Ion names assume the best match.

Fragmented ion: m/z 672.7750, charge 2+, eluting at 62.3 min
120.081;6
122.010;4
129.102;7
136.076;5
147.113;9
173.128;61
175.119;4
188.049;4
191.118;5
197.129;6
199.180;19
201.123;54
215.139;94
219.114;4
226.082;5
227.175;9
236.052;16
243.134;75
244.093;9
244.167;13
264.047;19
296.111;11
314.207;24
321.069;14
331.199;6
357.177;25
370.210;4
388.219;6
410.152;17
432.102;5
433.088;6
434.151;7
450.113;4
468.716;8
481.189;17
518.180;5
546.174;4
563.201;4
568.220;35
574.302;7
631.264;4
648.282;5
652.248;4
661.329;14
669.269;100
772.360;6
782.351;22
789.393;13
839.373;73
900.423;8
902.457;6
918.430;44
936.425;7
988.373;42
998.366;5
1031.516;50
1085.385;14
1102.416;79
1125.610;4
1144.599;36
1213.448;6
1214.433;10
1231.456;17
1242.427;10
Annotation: {"y1": 147.113, "y2": 296.111, "y3": 410.152, "y4": 481.189, "y5": 568.220, "y6": 669.269, "y7": 782.351, "y8": 839.373, "y9": 988.373, "y10": 1102.416, "y11": 1231.456, "b2": 243.134, "b3": 357.177, "b5": 563.201, "y1-H2O": 129.102, "y6-NH3": 652.248, "y10-NH3": 1085.385, "y11-H2O": 1213.448, "y11-NH3": 1214.433, "b5-NH3": 546.174, "a2": 215.139, "EN-H2O internal": 226.082, "NC[Methylthio]-CO internal": 236.052, "EN internal": 244.093, "NC[Methylthio] internal": 264.047, "NC[Methylthio]G internal": 321.069, "NC[Methylthio]GI internal": 434.151, "ENC[Methylthio]G internal": 450.113}
Assignment: LENC[Methylthio]GITSANC[Methylthio]K
Confidence: very high
Could also be: none in contention
Chemical formula: C51H89N15O19S4
Precursor error: +0.9 ppm
Taxon: Rattus norvegicus
Measured neutral mass: 1343.535 Da
Order not shown by the fragments: none
Looks chimeric with: TVIIEQSWGSPK, charge 2, m/z 672.87; its peaks: b2 201.123, y2 244.167, b3 314.207, y3 331.199, y4 388.219, y5 574.302, y6 661.329, y7 789.393, y8 918.430, y9 1031.516, y10 1144.599

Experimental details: Taxonomy: Rattus norvegicus. The sample: strain: BXH6 recombinant inbred; material: liver; genotype: Tuft1 nonsense mutant. The digest was prepared with trypsin. Instrument and fragmentation method: Orbitrap Exploris 480, HCD.